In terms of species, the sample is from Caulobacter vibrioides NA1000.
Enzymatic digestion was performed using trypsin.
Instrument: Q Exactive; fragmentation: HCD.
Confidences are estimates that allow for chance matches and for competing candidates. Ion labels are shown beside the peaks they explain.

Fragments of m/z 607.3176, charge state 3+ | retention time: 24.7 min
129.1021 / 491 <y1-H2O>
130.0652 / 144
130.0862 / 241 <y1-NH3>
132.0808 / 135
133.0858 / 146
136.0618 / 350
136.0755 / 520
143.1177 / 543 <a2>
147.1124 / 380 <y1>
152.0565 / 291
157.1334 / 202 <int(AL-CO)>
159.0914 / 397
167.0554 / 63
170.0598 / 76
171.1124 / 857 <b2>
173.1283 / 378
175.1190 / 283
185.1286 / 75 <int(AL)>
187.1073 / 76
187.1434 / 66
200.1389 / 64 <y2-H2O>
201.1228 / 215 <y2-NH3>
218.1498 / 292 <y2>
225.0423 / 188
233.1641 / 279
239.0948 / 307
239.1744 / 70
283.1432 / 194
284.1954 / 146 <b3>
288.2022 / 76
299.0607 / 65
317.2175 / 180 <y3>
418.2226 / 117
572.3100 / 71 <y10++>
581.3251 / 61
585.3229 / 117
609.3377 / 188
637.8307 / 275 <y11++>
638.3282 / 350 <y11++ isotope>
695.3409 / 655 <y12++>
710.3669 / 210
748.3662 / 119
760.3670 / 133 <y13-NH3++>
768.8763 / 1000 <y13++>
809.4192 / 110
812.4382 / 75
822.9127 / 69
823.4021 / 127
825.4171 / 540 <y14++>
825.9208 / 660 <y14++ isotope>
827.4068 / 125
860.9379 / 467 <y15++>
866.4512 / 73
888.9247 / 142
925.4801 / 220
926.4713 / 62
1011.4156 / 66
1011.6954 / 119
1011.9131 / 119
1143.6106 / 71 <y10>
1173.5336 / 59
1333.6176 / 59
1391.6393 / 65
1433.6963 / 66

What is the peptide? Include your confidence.
  VALFDMNEERGLQVAK - almost certain, 99%

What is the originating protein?
3-hydroxyacyl CoA dehydrogenase (CCNA_00123, A0A0H3C4J0), residues 33 to 48.

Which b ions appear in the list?
b2 and b3.

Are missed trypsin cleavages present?
1, C-terminal to R10.